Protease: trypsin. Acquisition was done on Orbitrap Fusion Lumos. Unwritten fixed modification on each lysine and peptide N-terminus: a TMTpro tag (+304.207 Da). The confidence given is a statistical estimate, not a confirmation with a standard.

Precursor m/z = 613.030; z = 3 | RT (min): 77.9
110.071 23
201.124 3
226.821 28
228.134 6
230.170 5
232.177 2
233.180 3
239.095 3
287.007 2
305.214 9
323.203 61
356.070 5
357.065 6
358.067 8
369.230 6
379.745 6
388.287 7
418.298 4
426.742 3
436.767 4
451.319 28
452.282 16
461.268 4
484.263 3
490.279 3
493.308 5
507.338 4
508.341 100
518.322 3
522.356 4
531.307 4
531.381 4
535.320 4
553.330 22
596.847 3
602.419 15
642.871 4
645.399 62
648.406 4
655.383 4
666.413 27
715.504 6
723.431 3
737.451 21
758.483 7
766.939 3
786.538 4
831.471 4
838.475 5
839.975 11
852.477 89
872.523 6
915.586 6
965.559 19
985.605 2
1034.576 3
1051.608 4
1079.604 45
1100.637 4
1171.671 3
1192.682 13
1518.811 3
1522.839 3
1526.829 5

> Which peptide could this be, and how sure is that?
1) FTLADLNIHGK - near certain

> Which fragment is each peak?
[(451.319, "y1+"), (508.341, "y2+"), (645.399, "y3+"), (323.203, "y3++"), (758.483, "y4+"), (379.745, "y4++"), (872.523, "y5+"), (436.767, "y5++"), (985.605, "y6+"), (493.308, "y6++"), (1100.637, "y7+"), (1171.671, "y8+"), (452.282, "b1+"), (553.330, "b2+"), (666.413, "b3+"), (737.451, "b4+"), (852.477, "b5+"), (965.559, "b6+"), (1079.604, "b7+"), (1192.682, "b8+"), (535.320, "b2-H2O+"), (648.406, "b3-H2O+"), (1051.608, "a7+"), (228.134, "int LN"), (110.071, "immonium H"), (305.214, "tag ion")]
Probable second peptide in the scan: LLALAEPTSNAK (3+), giving y2+ 522.356, b2+ 531.381, b3+ 602.419, b4+ 715.504, y4+ 723.431, b5+ 786.538, b6+ 915.586